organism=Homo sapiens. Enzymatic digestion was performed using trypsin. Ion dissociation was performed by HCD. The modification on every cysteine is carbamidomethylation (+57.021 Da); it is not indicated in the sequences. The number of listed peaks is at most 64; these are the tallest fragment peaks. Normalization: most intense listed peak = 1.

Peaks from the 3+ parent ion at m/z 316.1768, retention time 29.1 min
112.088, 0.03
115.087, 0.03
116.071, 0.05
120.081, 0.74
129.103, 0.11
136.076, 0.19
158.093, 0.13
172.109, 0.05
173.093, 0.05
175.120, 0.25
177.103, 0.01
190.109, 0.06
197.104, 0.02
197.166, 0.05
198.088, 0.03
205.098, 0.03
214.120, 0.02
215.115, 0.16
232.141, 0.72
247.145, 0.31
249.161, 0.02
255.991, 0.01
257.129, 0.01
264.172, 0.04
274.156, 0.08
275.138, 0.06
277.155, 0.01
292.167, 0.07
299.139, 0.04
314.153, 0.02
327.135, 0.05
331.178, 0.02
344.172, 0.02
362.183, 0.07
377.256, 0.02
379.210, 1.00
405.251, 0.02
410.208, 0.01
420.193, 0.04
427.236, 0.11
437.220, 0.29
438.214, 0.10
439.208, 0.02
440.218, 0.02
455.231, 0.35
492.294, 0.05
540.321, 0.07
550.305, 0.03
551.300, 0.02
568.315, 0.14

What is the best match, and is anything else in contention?
KYYLFGR (0.99)

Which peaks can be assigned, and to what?
379.210 y3
120.081 immonium F
232.141 y2
455.231 b3
437.220 b3-H2O
175.120 y1
136.076 immonium Y
215.115 y2-NH3
568.315 b4
158.093 y1-NH3
427.236 a3
274.156 b2-H2O
362.183 y3-NH3
292.167 b2
540.321 a4
275.138 b2-NH3
190.109 y3++
327.135 int YY
492.294 y4
264.172 a2
299.139 int YY-CO
205.098 int FG
112.088 immonium R-NH3
550.305 b4-H2O
440.218 int YYL
249.161 int YL-CO
177.103 int FG-CO
277.155 int YL

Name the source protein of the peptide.
Nuclear inhibitor of protein phosphatase 1 (PPP1R8, Q12972), residues 47 to 53.

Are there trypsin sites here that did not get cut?
Missed sites: 1, after K1.

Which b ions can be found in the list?
b2, b3 and b4.